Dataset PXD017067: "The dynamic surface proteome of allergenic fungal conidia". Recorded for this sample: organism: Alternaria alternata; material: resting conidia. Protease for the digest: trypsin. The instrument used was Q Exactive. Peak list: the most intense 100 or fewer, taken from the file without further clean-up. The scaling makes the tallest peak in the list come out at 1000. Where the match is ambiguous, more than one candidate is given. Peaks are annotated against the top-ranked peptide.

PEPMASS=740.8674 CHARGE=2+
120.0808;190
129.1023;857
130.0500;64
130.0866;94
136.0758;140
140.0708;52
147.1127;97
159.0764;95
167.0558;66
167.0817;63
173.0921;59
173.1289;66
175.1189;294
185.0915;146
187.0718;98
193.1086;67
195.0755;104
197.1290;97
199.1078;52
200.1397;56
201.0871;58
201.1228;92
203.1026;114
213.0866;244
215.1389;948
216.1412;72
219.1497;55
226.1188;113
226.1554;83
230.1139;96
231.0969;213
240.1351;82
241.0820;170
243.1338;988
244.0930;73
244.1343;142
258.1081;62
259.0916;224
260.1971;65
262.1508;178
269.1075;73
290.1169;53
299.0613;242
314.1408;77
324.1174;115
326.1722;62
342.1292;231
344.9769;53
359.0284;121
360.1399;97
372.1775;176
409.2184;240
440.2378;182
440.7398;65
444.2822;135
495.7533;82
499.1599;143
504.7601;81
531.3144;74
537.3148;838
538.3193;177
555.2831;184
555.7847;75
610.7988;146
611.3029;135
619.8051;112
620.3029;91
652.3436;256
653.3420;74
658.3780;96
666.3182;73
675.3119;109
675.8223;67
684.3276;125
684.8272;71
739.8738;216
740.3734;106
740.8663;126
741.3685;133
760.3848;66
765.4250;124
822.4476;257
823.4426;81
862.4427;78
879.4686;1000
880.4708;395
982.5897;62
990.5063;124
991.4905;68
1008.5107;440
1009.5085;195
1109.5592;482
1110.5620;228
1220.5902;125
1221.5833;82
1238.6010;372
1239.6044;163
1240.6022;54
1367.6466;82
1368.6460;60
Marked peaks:
ion	m/z
y8	879.47
b2	243.13
a2	215.14
y4	537.31
y10	1109.56
y9	1008.51
y8 iso1	880.47
y11	1238.60
y1	175.12
y7	822.45
y5	652.34
ET-H2O internal	213.09
y3	409.22
EET-H2O internal	342.13
y10 iso1	1110.56
EE internal	259.09
ET internal	231.10
y9 iso1	1009.51
imm F	120.08
y10(2+)	555.28
y8(2+)	440.24
y2	262.15
y4 iso1	538.32
b3	372.18
EE-H2O internal	241.08
y11 iso1	1239.60
y11-H2O(2+)	610.80
b2 iso1	244.13
y11-H2O(2+) iso1	611.30
p(2+) iso1	741.37
p(2+)	740.87
y12(2+)	684.33
y11-H2O	1220.59
y6	765.43
y9-H2O	990.51
ET-CO internal	203.10
y11(2+)	619.81
EG internal	187.07
EET internal	360.14
EG-CO internal	159.08
y11(2+) iso1	620.30
y11-H2O iso1	1221.58
y12	1367.65
y9-H2O(2+)	495.75
y9(2+)	504.76
y8-NH3	862.44
y10(2+) iso1	555.78
y5 iso1	653.34
EGG internal	244.09
a2 iso1	216.14
y12(2+) iso1	684.83
y9-NH3	991.49
y8(2+) iso1	440.74
y12 iso1	1368.65
y11 iso2	1240.60
Candidate peptides:
- IEETEGGLDKFSR - very strong
Precursor error: -0.2 ppm | Bond coverage: 12 of 12 | Protein: 1,4-alpha-glucan-branching enzyme (AA0117_g4726, A0A177DE91) | Location: 54-66 | Measured neutral mass: 1479.720 Da | Cleavage: one end was not made by the enzyme